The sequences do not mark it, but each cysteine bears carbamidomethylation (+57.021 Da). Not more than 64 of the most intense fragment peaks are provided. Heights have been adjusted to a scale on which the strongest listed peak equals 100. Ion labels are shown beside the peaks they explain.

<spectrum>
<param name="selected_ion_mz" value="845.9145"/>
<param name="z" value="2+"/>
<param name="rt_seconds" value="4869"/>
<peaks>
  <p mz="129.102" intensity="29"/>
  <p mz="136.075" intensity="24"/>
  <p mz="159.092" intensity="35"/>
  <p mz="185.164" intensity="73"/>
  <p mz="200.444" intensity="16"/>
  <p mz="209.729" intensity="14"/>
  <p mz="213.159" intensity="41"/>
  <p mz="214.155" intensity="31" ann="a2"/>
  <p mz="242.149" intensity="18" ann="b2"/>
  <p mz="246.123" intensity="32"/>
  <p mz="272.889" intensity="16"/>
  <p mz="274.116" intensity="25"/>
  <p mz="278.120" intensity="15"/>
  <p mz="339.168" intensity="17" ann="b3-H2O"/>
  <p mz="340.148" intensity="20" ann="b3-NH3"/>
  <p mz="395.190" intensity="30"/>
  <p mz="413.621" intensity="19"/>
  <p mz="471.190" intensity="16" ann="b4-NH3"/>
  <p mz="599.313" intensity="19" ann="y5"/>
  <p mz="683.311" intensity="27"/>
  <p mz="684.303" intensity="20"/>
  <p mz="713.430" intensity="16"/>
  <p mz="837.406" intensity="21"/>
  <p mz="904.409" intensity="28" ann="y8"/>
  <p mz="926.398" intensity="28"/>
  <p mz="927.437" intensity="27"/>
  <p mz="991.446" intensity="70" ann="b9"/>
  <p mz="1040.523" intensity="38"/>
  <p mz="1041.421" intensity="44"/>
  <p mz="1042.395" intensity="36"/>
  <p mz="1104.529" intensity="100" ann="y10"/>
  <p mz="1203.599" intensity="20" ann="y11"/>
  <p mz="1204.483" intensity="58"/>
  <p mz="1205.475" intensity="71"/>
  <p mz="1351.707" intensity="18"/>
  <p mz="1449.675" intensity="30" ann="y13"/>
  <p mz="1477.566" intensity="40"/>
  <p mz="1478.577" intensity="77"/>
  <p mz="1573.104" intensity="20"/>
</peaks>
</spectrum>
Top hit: QIDMVLSGM(+15.99)TPTPER (fairly high, 90%)
Mass error: +4.6 ppm; Bonds covered: 6 of 14; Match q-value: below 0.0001; Protein: High affinity arginine ABC transporter binding lipoprotein (BATR1942_10300, A0ABM5LZ24); Neutral mass: 1689.814 Da; Residues whose order the peaks leave open: Q1-I2, D3-M4, L6-S7, G8-M9, P11-R15
Further peaks fit a co-eluting peptide: VISWYDNESGYSNR [z=2] - b2 213.159, y6 683.311, y8 926.398, y9 1041.421, y10 1204.483

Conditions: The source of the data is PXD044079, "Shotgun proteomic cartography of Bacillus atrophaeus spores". Origin (species): Bacillus atrophaeus ATCC 9372. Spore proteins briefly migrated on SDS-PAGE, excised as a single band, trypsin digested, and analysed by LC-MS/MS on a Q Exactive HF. Experimental condition: strain: ATCC 9372; material: spores; extract: SDS-PAGE single band, trypsin digest. Digestion enzyme: trypsin. Mass spectrometer: Q Exactive HF.